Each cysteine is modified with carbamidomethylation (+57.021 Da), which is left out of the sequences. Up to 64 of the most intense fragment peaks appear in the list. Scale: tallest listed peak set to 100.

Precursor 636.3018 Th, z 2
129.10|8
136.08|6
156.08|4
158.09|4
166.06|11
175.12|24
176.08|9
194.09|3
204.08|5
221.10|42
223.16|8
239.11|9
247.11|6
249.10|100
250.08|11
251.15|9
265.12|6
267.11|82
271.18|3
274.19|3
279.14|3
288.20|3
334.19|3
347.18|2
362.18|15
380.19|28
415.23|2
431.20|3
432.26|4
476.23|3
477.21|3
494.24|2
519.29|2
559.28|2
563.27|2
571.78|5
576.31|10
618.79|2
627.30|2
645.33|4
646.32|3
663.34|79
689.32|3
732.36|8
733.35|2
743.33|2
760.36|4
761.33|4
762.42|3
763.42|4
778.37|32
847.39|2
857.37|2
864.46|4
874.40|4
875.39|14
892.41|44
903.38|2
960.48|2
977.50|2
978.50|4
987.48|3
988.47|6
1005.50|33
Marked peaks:
y1	175.12
y2	288.20
y4	432.26
y5	519.29
y6	576.31
y7	663.34
y8	778.37
y9	892.41
y10	1005.50
y11^2+	571.78
b2	267.11
b3	380.19
b4	494.24
y1-NH3	158.09
y2-NH3	271.18
y4-NH3	415.23
y6-NH3	559.28
y7-H2O	645.33
y7-NH3	646.32
y8-H2O	760.36
y8-NH3	761.33
y9-H2O	874.40
y9-NH3	875.39
y10-H2O	987.48
y10-NH3	988.47
y11-NH3^2+	563.27
b2-H2O	249.10
b3-H2O	362.18
b4-H2O	476.23
b4-NH3	477.21
a2	239.11
precursor-H2O^2+	627.30
int. HL-CO	223.16
int. HL	251.15
What it could be:
1) EHLNDSGSGSLR: 99%
Molecular formula: C50H82N18O21; Precursor error: -0.9 ppm; Cleavages seen: 10 of 11; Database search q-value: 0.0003; Protein: Conserved domain protein (TDE_2737, Q73J39); Position in protein: 84-95; Protein's organism: Treponema denticola; Neutral mass: 1270.589 Da; Order not fixed by the main ion series: G9-S10

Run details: Sampled organism(s): Treponema denticola ATCC 35405. Sample conditions: strain: ATCC 35405. Digested with trypsin. Run on Q Exactive, fragmented with HCD.